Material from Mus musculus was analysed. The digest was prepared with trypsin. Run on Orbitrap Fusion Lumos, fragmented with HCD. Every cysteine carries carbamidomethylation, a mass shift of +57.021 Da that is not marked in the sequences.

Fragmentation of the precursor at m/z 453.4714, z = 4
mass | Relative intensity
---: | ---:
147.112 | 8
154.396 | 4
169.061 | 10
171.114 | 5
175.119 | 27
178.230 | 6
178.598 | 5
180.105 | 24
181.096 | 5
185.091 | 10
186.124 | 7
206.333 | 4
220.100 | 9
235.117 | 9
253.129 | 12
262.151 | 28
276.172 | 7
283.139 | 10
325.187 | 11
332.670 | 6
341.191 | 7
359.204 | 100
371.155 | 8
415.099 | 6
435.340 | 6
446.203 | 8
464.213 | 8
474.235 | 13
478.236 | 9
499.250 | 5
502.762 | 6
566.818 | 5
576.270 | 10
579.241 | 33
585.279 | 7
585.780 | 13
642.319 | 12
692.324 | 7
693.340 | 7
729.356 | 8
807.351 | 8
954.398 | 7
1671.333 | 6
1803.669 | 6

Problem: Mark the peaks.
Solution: 175.119 is y1; 262.151 is y2; 359.204 is y3; 180.105 is y3^2; 474.235 is y4; 642.319 is y6; 729.356 is y7; 502.762 is y9^2; 464.213 is b4; 579.241 is b5; 692.324 is b6; 807.351 is b7; 585.279 is b10^2; 341.191 is y3-H2O; 283.139 is b3-H2O; 446.203 is b4-H2O; 576.270 is b10-H2O^2; 185.091 is int SP; 186.124 is int GK; 276.172 is int FK; 371.155 is int SPAD

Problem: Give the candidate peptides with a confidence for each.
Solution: DGKYDLDFKSPADPSR, confident

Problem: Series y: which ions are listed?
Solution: y1, y2, y3, y4, y6, y7 and y9.

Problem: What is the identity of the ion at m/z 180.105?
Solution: The peak at m/z 180.105 is the ion y3^2, which here means the last 3 residues (PSR), charge 2+.